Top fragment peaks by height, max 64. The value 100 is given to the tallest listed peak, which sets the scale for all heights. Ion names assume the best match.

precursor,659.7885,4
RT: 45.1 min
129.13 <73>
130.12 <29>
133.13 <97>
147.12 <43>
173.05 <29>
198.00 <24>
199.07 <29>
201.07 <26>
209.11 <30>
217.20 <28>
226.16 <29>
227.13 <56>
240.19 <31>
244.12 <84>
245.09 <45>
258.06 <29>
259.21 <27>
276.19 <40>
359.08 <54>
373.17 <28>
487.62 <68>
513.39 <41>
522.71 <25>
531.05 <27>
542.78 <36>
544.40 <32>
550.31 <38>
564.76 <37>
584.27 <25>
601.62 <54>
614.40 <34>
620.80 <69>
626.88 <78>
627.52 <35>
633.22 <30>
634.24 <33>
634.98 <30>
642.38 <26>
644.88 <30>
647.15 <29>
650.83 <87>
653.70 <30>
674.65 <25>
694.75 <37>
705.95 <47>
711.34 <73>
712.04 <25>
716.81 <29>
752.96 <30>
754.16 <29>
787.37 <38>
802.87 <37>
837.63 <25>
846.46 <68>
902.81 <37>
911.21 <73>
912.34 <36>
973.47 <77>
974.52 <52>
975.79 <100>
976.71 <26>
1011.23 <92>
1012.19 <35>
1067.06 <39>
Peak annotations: 147.12 y1 +K, 276.19 y2 +E, 634.24 y5 +NDE, 973.47 y8 +PNK, 522.71 y9++ +A, 694.75 y12++ +KSE, 531.05 y14+++ +SD, 846.46 y15++ +T, 564.76 y15+++, 911.21 y16++ +E, 975.79 y17++ +E, 650.83 y17+++, 1011.23 y18++ +A, 674.65 y18+++, 244.12 b2 +DQ, 359.08 b3 +D, 129.13 y1-H2O, 258.06 y2-H2O, 837.63 y15-H2O++, 226.16 b2-H2O, 974.52 y8 13C
Ranked matches:
* DQDEQAEETSDKSEAPNKNDEEK 99%
Modifications: none | Formula: C103H162N30O51 | Calculated mass: 2635.1005 Da | Error: +9.2 ppm | Intensity explained: 40% | Cleavages seen: 13 of 22 | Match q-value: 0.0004 | Source protein: Ran-specific GTPase-activating protein 2 (YRB2, P40517) | Position in protein: 39-61 | Taxon: Saccharomyces cerevisiae | Observed mass: 2635.125 Da

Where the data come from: The biological material was derived from Saccharomyces cerevisiae. Proteins were proteolysed with trypsin. Instrument used: Orbitrap Fusion Lumos. Fragment m/z values are accurate only to about 0.5.